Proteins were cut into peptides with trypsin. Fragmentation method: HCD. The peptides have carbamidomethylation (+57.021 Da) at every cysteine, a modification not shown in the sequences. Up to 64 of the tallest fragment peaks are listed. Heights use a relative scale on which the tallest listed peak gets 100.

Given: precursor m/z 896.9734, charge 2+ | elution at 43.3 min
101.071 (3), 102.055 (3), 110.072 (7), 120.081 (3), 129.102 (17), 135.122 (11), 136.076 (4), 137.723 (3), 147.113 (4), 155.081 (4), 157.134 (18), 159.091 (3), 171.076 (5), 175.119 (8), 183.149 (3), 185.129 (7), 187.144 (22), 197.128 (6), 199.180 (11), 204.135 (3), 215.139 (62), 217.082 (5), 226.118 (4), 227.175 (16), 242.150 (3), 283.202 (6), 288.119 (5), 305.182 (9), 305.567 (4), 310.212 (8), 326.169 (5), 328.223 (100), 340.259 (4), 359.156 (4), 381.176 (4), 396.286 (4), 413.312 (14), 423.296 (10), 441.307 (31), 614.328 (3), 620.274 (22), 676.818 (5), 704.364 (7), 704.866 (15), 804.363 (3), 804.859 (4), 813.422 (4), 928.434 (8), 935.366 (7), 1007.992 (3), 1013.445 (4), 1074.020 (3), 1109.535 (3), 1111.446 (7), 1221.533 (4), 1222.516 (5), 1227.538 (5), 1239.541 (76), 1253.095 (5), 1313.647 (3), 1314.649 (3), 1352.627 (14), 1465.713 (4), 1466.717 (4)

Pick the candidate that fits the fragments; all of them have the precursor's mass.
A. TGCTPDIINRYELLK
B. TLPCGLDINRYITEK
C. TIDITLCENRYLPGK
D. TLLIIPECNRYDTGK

The answer is D, TLLIIPECNRYDTGK.

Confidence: 0.90
Matched peaks:
y1	147.11
y2	204.14
y3	305.18
y8	1013.45
y10	1239.54
y10^2	620.27
y11	1352.63
y11^2	676.82
y12	1465.71
b2	215.14
b3	328.22
b4	441.31
y1-18	129.10
y10-18	1221.53
y10-17	1222.52
b2-18	197.13
b3-18	310.21
b4-18	423.30
a2	187.14
a4	413.31
int. LL-28	199.18
int. DT	217.08
int. LL	227.18
int. LLI	340.26
imm. E	102.06
imm. Y	136.08
y12 iso1	1466.72